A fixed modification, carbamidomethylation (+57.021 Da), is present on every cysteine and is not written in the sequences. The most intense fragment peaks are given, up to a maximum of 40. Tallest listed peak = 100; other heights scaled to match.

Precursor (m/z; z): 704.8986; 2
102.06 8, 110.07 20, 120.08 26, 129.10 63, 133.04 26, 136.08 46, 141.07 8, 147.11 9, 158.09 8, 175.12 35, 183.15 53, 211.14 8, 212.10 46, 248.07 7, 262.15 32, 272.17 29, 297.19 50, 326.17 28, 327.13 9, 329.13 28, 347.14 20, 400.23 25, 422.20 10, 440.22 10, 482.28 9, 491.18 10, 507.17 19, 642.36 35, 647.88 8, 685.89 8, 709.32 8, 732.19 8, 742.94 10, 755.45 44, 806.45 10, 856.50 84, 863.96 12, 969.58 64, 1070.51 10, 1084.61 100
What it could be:
1) GGPIDLTLK[GG]QPR, 99%
Mods: a diglycine remnant of ubiquitin on K9
Calculated mass: 1407.7834 Da
Mass error: -0.5 ppm
Protein match: Inhibitor of nuclear factor kappa-B kinase subunit alpha (Chuk, Q60680)
Position in protein: 288-299
Protein's organism: Mus musculus
Peak assignments:
y1-17: 158.09
y1: 175.12
int. PI-28: 183.15
int. PI: 211.14
b3: 212.10
y2: 272.17
int. PID: 326.17
y3: 400.23
b5-18: 422.20
b5: 440.22
y4: 642.36
y10^2: 647.88
y5: 755.45
y6: 856.50
y7: 969.58
y8: 1084.61

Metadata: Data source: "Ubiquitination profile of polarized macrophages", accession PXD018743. The sample analysed here came from Mus musculus. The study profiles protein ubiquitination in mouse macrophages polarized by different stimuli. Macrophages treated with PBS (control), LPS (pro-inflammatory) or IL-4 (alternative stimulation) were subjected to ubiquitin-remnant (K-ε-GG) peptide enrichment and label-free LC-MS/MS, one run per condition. Sample details: material: macrophages; treatment: vehicle (PBS); extract: K-ε-GG ubiquitin remnant peptide enrichment. The proteins had been digested by trypsin. Spectra from Q Exactive, fragmentation method HCD.